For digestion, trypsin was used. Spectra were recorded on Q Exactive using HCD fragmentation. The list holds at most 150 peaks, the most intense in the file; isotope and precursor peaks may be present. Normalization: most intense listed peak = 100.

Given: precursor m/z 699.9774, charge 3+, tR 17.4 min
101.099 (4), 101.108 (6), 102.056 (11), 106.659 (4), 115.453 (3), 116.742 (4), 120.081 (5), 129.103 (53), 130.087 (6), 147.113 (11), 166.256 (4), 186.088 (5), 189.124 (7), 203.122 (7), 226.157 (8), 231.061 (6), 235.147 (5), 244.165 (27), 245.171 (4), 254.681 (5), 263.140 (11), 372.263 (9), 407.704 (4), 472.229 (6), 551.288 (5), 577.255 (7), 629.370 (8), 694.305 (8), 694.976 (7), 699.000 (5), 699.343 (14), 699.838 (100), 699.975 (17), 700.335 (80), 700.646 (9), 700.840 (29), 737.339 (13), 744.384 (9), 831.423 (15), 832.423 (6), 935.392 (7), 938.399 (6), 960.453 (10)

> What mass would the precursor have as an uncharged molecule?
The value is 2096.910 Da, the product of (m/z − 1.00728) and 3.

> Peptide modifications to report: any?
No, none to report.

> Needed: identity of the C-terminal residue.
K (lysine).

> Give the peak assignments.
y1 at 147.113; y2 at 244.165; y3 at 372.263; y5 at 629.370; y6 at 744.384; y7 at 831.423; y8 at 960.453; b5 at 551.288; b7 at 737.339; y1-H2O at 129.103; y1-NH3 at 130.087; y2-H2O at 226.157; y7-NH3^2 at 407.704; y8-NH3^2 at 472.229; a1 at 101.108; prec-NH3^3 at 694.305; prec^3 at 699.975; DD internal at 231.061; E immonium at 102.056; F immonium at 120.081; y2 isotope at 245.171; y7 isotope at 832.423

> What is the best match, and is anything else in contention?
  KTSSFGEGNDDESDEQKPK 99%

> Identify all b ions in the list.
b5 and b7.